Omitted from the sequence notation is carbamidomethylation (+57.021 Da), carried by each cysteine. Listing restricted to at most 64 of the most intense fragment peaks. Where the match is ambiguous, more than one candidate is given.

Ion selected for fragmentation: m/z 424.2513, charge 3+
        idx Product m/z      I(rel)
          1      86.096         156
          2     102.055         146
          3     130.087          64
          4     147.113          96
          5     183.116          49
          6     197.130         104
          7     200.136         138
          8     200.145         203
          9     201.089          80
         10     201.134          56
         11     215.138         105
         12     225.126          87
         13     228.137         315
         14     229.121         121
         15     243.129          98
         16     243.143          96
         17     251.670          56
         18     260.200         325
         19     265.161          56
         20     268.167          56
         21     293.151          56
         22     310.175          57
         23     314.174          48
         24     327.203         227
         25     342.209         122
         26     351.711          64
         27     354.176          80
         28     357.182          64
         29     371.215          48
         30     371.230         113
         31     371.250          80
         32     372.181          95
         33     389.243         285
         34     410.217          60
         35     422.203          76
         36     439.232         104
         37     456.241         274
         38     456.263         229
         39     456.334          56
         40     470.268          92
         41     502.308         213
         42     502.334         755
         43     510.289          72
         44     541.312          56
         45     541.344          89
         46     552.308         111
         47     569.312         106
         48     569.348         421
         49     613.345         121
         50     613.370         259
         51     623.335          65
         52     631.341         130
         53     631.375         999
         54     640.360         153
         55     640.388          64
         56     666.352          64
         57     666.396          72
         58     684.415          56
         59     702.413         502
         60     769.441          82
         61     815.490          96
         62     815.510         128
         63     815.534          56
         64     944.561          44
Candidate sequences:
* NLVELAELELK: 99%
Theoretical neutral mass: 1269.7180 Da | Bond coverage: 9 of 10 | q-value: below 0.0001 | Precursor neutral mass: 1269.732 Da | Order taken from the database: N1-L2
Fragment assignments: 147.11 = y1, 260.20 = y2, 389.24 = y3, 502.33 = y4, 251.67 = y4++, 631.38 = y5, 702.41 = y6, 351.71 = y6++, 815.49 = y7, 228.14 = b2, 327.20 = b3, 456.24 = b4, 640.36 = b6, 130.09 = y1-NH3, 371.23 = y3-H2O, 613.35 = y5-H2O, 310.18 = b3-NH3, 552.31 = b5-NH3, 623.34 = b6-NH3, 200.14 = a2, 201.09 = AE internal, 229.12 = VE internal, 314.17 = ELA internal, 372.18 = ELE internal, 86.10 = immonium L/I, 102.06 = immonium E

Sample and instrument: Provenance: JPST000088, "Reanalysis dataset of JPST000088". Organism of origin: Homo sapiens. The digestion used trypsin. The peptides were measured on TripleTOF 5600.